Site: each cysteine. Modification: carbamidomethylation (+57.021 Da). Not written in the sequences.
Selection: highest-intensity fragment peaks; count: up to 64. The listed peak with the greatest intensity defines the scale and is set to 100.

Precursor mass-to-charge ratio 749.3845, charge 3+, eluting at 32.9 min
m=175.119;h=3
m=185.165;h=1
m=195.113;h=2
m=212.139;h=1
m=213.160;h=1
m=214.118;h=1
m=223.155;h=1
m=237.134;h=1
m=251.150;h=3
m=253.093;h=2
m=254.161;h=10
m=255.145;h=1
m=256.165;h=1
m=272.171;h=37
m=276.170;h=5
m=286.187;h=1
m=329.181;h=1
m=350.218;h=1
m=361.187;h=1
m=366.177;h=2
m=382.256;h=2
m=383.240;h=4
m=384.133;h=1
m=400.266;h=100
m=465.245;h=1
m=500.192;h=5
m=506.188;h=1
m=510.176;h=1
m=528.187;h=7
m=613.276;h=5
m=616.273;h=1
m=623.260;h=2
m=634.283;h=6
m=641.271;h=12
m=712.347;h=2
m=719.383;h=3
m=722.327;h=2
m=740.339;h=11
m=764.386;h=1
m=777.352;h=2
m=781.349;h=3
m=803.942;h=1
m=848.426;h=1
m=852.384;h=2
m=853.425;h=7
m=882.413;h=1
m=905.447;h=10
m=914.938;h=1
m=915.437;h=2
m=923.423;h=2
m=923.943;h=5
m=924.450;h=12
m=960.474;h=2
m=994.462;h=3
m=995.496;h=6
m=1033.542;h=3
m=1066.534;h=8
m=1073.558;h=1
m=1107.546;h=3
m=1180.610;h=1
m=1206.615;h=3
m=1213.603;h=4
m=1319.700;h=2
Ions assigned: y3 at 400.266, y6 at 719.383, y7 at 848.426, y8 at 905.447, y9 at 1033.542, y10 at 1180.610, b5 at 528.187, b6 at 641.271, b7 at 740.339, b8 at 853.425, b10 at 995.496, b11 at 1066.534, b12 at 1213.603, b15^2 at 764.386, b18^2 at 923.943, y2-NH3 at 286.187, y3-H2O at 382.256, y3-NH3 at 383.240, b5-H2O at 510.176, b6-H2O at 623.260, b7-H2O at 722.327, b18-H2O^2 at 914.938, b18-NH3^2 at 915.437, a5 at 500.192, a6 at 613.276, a7 at 712.347, internal LV-CO at 185.165, internal LV at 213.160, internal AAA at 214.118, internal HL-CO at 223.155, internal HL at 251.150, internal DH at 253.093, internal PR at 254.161, internal IAA at 256.165, internal FK at 276.170, internal HLV at 350.218, internal AAAF at 361.187, internal DHL at 366.177, internal MDH at 384.133, internal DHLV at 465.245
Shortlist:
1. GSMDHLVIAAAFKGEGFDPRK, very strong, 99%
Monoisotopic mass: 2245.1314 Da; Mass error: +0.1 ppm; Explained intensity: 72%; Backbone bonds with an ion: 11 of 20; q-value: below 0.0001; Protein: Exported protein (VSAL_I2192, B6EIK7); Taxon: Aliivibrio salmonicida; Measured neutral mass: 2245.132 Da; Stretches of unproven order: G1-H5, G16-D18, P19-K21

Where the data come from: Sample from Aliivibrio salmonicida LFI1238. The sample: strain: LFI1238; medium: minimal medium with 1% beta-chitin as sole carbon source; time: mid-exponential phase. The proteins had been digested by trypsin. Acquisition details: instrument Q Exactive, fragmentation HCD.